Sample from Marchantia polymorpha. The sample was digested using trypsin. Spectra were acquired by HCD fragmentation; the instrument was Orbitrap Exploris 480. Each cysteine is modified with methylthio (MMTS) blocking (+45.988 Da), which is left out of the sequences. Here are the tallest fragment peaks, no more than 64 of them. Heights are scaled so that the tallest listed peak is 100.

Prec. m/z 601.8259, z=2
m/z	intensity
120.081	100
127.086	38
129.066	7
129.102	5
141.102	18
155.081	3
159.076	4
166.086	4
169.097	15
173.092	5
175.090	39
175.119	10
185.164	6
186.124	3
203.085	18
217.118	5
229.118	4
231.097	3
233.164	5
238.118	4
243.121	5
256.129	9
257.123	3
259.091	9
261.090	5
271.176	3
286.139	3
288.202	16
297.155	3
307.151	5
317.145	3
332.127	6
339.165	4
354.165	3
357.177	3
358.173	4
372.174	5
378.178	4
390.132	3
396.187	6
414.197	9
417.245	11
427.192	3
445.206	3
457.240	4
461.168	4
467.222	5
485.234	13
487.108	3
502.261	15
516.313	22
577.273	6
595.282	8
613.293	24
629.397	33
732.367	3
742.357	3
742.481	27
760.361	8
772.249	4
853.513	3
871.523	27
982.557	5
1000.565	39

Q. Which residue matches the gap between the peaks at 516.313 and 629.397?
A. The residue matching the gap of 113.084 is leucine or isoleucine (L/I), residue mass 113.084.

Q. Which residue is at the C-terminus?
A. Arginine, R.

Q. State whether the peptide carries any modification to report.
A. No, nothing to report.

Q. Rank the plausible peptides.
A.
  AMEELLVELR (near certain, 99%)

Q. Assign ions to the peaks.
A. 175.090 a2, 175.119 y1, 203.085 b2, 271.176 y2-NH3, 288.202 y2, 332.127 b3, 354.165 int(EEL-H2O), 372.174 int(EEL), 390.132 int(MEE), 417.245 y3, 461.168 b4, 516.313 y4, 629.397 y5, 742.481 y6, 853.513 y7-H2O, 871.523 y7, 982.557 y8-H2O, 1000.565 y8

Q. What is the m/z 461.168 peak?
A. The m/z 461.168 peak is b4, meaning the first 4 residues (AMEE), charge 1+.

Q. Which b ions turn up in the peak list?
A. b2, b3 and b4.

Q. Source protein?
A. methylcrotonoyl-CoA carboxylase (Mp_7g14650, A0AAF6BZM1), residues 172 to 181 (other genes whose proteins hold it: 1).